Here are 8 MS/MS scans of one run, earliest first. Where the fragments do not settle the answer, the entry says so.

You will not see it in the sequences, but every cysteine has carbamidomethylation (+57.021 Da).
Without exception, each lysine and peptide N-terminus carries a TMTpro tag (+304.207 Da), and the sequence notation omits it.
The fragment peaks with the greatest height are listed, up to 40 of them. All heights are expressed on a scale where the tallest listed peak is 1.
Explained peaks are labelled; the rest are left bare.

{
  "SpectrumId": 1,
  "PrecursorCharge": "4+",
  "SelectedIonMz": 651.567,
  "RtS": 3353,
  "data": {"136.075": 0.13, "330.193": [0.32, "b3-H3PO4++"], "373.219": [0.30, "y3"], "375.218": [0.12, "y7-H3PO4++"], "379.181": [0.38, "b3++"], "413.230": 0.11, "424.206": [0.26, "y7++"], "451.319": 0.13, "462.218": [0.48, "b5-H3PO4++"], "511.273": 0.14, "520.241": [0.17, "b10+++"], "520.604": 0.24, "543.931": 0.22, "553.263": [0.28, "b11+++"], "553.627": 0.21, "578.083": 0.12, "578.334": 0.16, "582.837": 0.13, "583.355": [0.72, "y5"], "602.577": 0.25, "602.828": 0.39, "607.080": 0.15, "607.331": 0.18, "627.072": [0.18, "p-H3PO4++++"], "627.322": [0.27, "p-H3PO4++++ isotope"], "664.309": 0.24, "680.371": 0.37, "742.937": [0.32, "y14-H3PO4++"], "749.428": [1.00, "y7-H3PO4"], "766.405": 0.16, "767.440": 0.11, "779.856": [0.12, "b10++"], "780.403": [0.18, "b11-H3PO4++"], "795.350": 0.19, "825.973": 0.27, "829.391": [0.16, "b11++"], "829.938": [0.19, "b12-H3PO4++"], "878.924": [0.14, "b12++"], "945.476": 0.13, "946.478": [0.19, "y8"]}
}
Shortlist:
* ERS(ph)PS(ph)PLRGNVVPS(ph)PLPTR [fairly high]
Calculated mass: 2602.2396 Da
Intensity explained: 59%
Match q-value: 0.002
Protein: Calcium-regulated heat-stable protein 1 (CARHSP1, Q9Y2V2)
Species: Homo sapiens
Observed mass: 2602.239 Da

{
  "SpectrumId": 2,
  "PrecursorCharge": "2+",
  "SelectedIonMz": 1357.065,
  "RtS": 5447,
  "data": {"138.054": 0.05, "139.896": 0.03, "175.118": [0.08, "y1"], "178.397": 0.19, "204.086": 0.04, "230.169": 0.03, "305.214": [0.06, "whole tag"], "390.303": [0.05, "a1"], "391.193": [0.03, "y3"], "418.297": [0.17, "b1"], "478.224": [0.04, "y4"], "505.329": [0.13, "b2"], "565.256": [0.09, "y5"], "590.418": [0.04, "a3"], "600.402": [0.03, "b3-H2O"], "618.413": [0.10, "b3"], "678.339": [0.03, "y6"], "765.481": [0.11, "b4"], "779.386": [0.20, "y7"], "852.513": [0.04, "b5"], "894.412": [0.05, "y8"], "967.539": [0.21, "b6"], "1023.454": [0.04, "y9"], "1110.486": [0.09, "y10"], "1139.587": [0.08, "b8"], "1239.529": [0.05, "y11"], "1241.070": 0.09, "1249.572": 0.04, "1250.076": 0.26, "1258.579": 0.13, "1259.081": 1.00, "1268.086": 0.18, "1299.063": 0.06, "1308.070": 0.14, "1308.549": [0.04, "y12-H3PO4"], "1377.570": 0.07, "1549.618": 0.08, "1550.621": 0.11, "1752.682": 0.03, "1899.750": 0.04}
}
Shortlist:
* LSLFSDGDS(ph)S(ph)ESEDTLSSSER selected as M+1 [high]
Calculated mass: 2711.1061 Da
Intensity explained: 41%
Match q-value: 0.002
Protein: Serine/threonine-protein kinase VRK3 (VRK3, Q8IV63)
Species: Homo sapiens
Observed mass: 2712.115 Da (M+1 peak)

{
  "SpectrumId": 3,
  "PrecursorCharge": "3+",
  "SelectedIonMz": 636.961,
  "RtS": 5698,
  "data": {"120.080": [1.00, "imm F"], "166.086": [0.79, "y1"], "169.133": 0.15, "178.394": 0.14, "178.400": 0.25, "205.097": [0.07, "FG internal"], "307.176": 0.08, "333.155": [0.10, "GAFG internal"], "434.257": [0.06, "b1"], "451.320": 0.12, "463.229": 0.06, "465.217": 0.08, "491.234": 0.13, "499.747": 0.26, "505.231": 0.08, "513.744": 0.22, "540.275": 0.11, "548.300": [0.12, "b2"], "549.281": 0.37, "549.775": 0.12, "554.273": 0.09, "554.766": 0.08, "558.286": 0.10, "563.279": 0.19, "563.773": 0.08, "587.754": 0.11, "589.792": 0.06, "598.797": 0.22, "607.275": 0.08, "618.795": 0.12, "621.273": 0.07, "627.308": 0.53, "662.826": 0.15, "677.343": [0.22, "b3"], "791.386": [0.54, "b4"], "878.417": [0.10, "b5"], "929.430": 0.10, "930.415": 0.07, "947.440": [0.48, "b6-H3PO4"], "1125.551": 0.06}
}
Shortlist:
* ENENSS(ph)PVAGAFGVF [high]
Calculated mass: 1907.8627 Da
Intensity explained: 45%
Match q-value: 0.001
Protein: Protein FAM114A2 (FAM114A2, Q9NRY5)
Species: Homo sapiens
Observed mass: 1907.861 Da

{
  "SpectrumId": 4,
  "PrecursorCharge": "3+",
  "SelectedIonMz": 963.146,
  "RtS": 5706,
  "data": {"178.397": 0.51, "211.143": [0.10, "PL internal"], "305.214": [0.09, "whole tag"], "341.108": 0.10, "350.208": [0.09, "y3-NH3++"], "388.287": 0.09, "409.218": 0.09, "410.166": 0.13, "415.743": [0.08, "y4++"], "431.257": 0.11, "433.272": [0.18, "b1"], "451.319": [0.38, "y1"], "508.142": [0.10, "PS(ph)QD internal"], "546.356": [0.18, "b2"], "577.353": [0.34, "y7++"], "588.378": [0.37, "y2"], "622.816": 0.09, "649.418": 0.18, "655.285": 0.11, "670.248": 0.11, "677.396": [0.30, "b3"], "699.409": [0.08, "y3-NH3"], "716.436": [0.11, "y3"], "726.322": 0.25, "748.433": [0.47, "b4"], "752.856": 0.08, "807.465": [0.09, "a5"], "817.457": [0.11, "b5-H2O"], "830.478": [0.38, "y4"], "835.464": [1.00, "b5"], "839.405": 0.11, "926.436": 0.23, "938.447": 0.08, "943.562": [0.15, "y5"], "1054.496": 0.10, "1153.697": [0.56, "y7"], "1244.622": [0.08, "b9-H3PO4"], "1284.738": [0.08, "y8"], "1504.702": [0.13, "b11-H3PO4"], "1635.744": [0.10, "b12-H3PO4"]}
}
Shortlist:
* QLMASPS(ph)QDMEMPLINQHK selected as M+1 [fairly high]
* QLMAS(ph)PSQDMEMPLINQHK selected as M+1 [very low]
Too few site-determining ions to place the modification firmly.
Calculated mass: 2885.4136 Da
Intensity explained: 70%
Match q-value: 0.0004
Protein: Tyrosine-protein kinase transmembrane receptor ROR2 (ROR2, Q01974)
Species: Homo sapiens
Observed mass: 2886.416 Da (M+1 peak)

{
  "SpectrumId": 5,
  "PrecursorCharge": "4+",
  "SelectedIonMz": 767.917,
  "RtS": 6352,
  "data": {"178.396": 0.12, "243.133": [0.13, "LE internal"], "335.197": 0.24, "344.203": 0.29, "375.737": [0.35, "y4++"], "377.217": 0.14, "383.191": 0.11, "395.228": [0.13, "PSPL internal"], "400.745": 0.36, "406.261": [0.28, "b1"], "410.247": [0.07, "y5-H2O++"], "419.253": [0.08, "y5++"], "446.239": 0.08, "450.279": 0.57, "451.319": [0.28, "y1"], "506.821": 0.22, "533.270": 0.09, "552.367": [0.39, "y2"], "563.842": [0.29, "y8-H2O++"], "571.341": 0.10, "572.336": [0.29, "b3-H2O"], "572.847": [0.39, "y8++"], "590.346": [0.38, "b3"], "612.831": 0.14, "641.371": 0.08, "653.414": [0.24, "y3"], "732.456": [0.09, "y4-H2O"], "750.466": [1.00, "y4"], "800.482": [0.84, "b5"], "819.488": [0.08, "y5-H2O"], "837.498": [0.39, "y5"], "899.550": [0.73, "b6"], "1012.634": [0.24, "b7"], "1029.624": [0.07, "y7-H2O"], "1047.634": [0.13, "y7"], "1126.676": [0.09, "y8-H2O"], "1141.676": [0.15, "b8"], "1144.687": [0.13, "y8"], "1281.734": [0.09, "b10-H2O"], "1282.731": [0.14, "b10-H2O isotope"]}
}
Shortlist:
* TPSPLVLEGTIEQSS(ph)PPLSPTTK selected as M+1 [low]
* TPSPLVLEGT(ph)IEQSSPPLSPTTK selected as M+1 [low]
* TPSPLVLEGTIEQS(ph)SPPLSPTTK selected as M+1 [very low]
Too few site-determining ions to place the modification firmly.
Protein: Lymphocyte-specific protein 1 (LSP1, P33241)
Species: Homo sapiens
Observed mass: 3067.639 Da (M+1 peak)

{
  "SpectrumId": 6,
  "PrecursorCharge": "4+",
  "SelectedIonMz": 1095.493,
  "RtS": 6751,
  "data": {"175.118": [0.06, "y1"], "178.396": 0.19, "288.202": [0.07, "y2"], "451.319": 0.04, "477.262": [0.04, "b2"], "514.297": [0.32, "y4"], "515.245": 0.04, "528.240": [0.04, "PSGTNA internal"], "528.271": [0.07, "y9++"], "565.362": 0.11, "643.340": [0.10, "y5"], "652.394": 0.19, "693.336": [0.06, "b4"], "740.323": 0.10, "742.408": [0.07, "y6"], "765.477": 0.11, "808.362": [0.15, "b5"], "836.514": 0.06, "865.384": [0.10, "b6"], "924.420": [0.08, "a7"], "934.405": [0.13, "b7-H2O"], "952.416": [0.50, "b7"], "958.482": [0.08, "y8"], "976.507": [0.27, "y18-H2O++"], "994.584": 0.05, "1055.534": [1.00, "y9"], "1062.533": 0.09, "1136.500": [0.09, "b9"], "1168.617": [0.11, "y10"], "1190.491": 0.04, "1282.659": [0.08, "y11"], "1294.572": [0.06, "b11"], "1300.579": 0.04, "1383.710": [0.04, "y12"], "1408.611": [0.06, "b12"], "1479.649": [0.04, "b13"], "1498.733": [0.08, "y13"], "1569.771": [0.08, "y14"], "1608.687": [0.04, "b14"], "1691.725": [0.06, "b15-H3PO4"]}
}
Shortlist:
* GDSEDGSPSGTNAET(ph)PSGDDFSLSLADTNLPSEVEPELR selected as M+2 [low]
* GDSEDGSPSGTNAETPSGDDFS(ph)LSLADTNLPSEVEPELR selected as M+2 [very low]
* GDSEDGSPSGTNAETPSGDDFSLS(ph)LADTNLPSEVEPELR selected as M+2 [very low]
* GDSEDGSPSGTNAETPS(ph)GDDFSLSLADTNLPSEVEPELR selected as M+2 [very low]
Too few site-determining ions to place the modification firmly.
Protein: Protein Njmu-R1 (C17orf75, Q9HAS0)
Species: Homo sapiens
Observed mass: 4377.943 Da (M+2 peak)

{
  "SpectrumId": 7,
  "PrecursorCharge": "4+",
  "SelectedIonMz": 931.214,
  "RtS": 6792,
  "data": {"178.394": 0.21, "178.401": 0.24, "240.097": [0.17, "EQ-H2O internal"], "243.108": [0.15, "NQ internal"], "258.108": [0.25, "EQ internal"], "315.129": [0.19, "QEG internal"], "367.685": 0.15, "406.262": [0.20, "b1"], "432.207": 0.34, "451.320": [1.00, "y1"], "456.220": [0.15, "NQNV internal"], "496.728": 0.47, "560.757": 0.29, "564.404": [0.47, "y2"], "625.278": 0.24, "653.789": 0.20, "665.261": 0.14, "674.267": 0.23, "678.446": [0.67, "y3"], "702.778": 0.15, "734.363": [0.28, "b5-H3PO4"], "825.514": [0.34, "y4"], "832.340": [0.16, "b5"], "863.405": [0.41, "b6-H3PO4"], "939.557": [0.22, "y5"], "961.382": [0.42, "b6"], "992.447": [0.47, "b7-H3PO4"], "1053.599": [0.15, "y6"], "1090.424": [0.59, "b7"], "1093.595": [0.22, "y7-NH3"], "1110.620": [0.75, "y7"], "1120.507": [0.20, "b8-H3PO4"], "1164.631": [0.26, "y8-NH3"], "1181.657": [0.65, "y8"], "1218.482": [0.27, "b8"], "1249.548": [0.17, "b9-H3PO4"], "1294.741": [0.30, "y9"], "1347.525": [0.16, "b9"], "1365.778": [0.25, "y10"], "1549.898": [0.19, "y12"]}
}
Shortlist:
* TS(ph)GSDEEQEGAGAINQNVALAIAGNNFNLK selected as M+1 [low]
* TSGS(ph)DEEQEGAGAINQNVALAIAGNNFNLK selected as M+1 [very low]
Too few site-determining ions to place the modification firmly.
Protein: Dedicator of cytokinesis protein 8 (DOCK8, Q8NF50)
Species: Homo sapiens
Observed mass: 3720.827 Da (M+1 peak)

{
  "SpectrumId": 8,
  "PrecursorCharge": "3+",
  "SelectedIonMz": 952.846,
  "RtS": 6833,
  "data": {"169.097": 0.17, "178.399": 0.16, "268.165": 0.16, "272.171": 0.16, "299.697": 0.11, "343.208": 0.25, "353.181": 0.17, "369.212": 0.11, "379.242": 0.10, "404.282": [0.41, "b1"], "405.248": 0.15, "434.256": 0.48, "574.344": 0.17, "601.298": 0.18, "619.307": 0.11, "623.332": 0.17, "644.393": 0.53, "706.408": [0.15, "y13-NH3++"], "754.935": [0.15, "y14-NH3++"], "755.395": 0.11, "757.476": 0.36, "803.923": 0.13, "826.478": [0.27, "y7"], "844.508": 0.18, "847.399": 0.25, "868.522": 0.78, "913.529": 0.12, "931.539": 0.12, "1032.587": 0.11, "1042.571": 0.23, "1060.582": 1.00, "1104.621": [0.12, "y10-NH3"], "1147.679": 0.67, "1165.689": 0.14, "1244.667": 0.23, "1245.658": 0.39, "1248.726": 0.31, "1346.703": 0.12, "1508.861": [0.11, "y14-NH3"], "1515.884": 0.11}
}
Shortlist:
* VPPPPET(ph)PMPPPLPPTPDQVIVR selected as M+1 [low]
* VPPPPETPMPPPLPPT(ph)PDQVIVR selected as M+1 [very low]
Too few site-determining ions to place the modification firmly.
Observed mass: 2855.516 Da (M+1 peak)

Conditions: The sample material stems from Homo sapiens. Conditions of this sample: extract: phosphopeptide enrichment (Fe-NTA). The proteins had been digested by trypsin. Instrument and fragmentation method: Orbitrap Fusion Lumos, HCD.